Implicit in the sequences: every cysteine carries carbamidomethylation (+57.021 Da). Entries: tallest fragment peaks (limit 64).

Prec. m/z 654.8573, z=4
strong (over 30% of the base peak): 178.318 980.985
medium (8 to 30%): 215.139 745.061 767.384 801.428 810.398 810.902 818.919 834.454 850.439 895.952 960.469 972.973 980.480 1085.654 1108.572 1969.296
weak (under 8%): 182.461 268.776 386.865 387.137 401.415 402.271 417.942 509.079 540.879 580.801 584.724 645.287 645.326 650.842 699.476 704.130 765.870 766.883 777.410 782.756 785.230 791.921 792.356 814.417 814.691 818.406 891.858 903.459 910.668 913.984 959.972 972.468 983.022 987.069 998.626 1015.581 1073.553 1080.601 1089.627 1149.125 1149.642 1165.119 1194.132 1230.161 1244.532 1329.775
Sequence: TLGLALLEGLSDKEALLAFGEHYR
Confidence in the match: 99%
Modifications: none; Monoisotopic mass: 2615.3959 Da; Precursor mass error: +1.6 ppm; Precursor neutral mass: 2615.400 Da; Order not fixed by the main ion series: T1-L2, A5-L7, G9-L10, D12-K13, A15-A18, E21-Y23
Fragment assignments:
- 215.139: b2
- 402.271: c4
- 580.801: z10^2
- 645.287: z5
- 645.326: z11^2
- 699.476: c7
- 766.883: z13^2
- 792.356: z6
- 801.428: y22^3
- 810.398: z14^2
- 810.902: z14^2 iso1
- 818.406: y14^2
- 903.459: y16^2
- 959.972: z17^2
- 960.469: z17^2 iso1
- 987.069: c19^2
- 998.626: c10
- 1015.581: c20^2
- 1085.654: c11
- 1108.572: z20^2
- 1165.119: z21^2
- 1230.161: c23^2

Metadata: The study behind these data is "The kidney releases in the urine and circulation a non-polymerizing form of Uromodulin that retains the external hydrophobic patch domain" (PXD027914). Sample conditions: organism: Homo sapiens; method: Orbitrap Fusion Lumos, trypsin digest, EThcD. Protein cleavage by trypsin. Fragmentation type: EThcD.